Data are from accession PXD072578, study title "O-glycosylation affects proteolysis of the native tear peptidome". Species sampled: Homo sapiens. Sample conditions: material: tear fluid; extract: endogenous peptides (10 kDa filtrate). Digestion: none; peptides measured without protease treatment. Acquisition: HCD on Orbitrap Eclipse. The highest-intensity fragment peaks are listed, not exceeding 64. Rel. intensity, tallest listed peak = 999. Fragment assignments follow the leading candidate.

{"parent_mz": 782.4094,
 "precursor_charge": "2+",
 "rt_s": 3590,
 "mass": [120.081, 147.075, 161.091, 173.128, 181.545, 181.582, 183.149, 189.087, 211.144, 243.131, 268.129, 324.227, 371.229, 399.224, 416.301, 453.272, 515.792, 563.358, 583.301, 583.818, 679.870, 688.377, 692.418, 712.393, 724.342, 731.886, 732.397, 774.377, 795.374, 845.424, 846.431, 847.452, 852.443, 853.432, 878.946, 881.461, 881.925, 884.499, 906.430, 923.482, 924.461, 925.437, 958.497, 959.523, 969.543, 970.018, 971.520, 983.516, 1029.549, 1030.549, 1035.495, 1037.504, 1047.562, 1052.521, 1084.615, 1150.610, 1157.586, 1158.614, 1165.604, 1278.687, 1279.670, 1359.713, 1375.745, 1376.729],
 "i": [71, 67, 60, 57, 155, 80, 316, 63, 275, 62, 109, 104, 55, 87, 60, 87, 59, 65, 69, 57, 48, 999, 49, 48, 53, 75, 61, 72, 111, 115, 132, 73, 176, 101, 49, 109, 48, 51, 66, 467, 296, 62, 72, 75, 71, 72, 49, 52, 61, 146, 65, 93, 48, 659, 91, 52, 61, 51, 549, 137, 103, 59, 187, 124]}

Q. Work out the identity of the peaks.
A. y(3) 416.301 | y(4) 563.358 | y(5) 692.418 | y(6) 852.443 | y(7) 923.482 | y(8) 1052.521 | y(9) 1165.604 | y(9)++ 583.301 | y(10) 1278.687 | y(11) 1375.745 | y(11)++ 688.377 | y(12)++ 731.886 | b(2) 189.087 | b(4) 399.224 | b(7) 712.393 | y(8)-NH3 1035.495 | y(11)-NH3++ 679.870 | b(3)-H2O 268.129 | a(2) 161.091 | a(4) 371.229 | int PL-CO 183.149 | int PL 211.144 | int PLL 324.227 | int PLLE 453.272 | imm F 120.081

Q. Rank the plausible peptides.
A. TSPLLEAC(cam)EFLRK [99%]

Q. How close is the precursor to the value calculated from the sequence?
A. Theoretical m/z 782.4136; mass error -5.4 ppm.

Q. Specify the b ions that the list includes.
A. b2, b4 and b7.

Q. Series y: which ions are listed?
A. y3, y4, y5, y6, y7, y8, y9, y10, y11 and y12.

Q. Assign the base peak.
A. mz=688.377; ion=y(11)++; description=the last 11 residues (PLLEACEFLRK), charge 2+